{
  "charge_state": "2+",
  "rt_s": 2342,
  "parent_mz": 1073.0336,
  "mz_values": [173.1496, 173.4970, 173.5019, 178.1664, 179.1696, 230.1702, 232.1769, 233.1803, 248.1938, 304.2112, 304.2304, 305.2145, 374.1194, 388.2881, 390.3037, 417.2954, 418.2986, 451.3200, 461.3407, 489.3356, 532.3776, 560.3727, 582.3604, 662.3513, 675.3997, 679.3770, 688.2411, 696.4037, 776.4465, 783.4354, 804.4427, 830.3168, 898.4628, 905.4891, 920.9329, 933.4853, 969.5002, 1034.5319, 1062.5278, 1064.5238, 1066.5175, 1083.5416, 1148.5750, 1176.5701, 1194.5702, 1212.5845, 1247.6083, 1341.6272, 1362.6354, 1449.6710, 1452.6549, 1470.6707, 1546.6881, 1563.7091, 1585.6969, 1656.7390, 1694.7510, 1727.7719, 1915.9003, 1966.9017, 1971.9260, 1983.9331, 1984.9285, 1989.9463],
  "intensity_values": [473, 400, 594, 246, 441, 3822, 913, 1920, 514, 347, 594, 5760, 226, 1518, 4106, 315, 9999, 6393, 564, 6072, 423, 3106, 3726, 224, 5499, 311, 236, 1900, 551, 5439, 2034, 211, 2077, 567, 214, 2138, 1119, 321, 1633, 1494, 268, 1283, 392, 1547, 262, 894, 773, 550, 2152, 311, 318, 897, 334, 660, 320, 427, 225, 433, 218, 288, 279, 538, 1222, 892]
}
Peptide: (tmtpro)-LAADEEENADSNMK(tmtpro)
P(correct): 0.99
Not ruled out: none
Mods: a TMTpro tag on the N-terminus and a TMTpro tag on K14; Chemical formula: C76[13C]14H147N19[15N]4O34S; Calculated mass: 2144.0553 Da; Precursor mass error: -1.2 ppm; Cleavages seen: 13 of 13; Species: Rattus norvegicus; Precursor neutral mass: 2144.053 Da; Residues whose order the peaks leave open: none
Ion assignments: 418.2986 -> b1 | 451.3200 -> y1 | 489.3356 -> b2 | 305.2145 -> cleaved tag | 675.3997 -> b4 | 783.4354 -> y4 | 390.3037 -> a1 | 582.3604 -> y2 | 560.3727 -> b3 | 1362.6354 -> b10 | 933.4853 -> b6 | 898.4628 -> y5 | 804.4427 -> b5 | 696.4037 -> y3 | 1062.5278 -> b7 | 1176.5701 -> b8 | 1064.5238 -> precursor-NH3++ | 1083.5416 -> y7 | 969.5002 -> y6 | 1470.6707 -> y10 | 1212.5845 -> y8 | 1247.6083 -> b9 | 1563.7091 -> b12 | 905.4891 -> a6 | 461.3407 -> a2 | 776.4465 -> a5 | 1341.6272 -> y9 | 1727.7719 -> y13 | 1656.7390 -> y12 | 532.3776 -> a3 | 1148.5750 -> a8 | 1546.6881 -> b12-NH3 | 1034.5319 -> a7 | 1585.6969 -> y11 | 1452.6549 -> y10-H2O | 679.3770 -> y3-NH3 | 1449.6710 -> b11 | 1066.5175 -> y7-NH3 | 1194.5702 -> y8-H2O | 374.1194 -> int. DEE | 1694.7510 -> b13

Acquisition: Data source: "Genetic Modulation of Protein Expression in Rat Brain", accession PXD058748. Species sampled: Rattus norvegicus. Sample conditions: material: whole brain. The sample was digested using trypsin. MS instrument: Orbitrap Fusion | fragmentation: HCD.